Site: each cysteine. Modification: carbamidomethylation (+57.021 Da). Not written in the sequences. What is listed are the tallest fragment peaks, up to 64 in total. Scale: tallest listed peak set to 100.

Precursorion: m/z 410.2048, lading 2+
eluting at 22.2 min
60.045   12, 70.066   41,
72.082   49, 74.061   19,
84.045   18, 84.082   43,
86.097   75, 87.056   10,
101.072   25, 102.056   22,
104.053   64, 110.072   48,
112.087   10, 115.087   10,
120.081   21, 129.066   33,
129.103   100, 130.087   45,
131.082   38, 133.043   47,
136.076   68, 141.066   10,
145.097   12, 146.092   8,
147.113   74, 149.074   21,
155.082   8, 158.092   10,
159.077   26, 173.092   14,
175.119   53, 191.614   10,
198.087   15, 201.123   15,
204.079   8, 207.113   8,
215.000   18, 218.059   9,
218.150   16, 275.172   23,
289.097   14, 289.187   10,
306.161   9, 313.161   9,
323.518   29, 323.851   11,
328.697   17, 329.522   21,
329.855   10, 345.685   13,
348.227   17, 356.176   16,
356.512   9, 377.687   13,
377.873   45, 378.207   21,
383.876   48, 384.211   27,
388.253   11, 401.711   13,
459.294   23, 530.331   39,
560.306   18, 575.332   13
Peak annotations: 129.103 = y1-H2O, 147.113 = y1, 104.053 = immonium M, 72.082 = immonium V, 130.087 = y1-NH3, 84.082 = immonium K-NH3, 101.072 = immonium Q, 84.045 = immonium Q-NH3, 560.306 = y6, 218.150 = y2, 201.123 = y2-NH3, 289.187 = y3
Peptide candidates:
  MQGVDAAK (near certain)
Elemental formula: C33H58N10O12S | Cleavages seen: 4 of 7 | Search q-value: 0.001 | Protein's organism: Ectocarpus siliculosus | Order taken from the database: M1-Q2, G3-D5

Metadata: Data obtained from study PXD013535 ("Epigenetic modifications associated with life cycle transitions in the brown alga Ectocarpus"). The analysed material came from Ectocarpus siliculosus. The sample: strain: Ec32; material: histones from isolated nuclei; extract: acid-extracted histones, SDS-PAGE gel band, protease digest. Digestion of the proteins employed trypsin. Mass spectrometer Q Exactive HF-X, fragmentation HCD.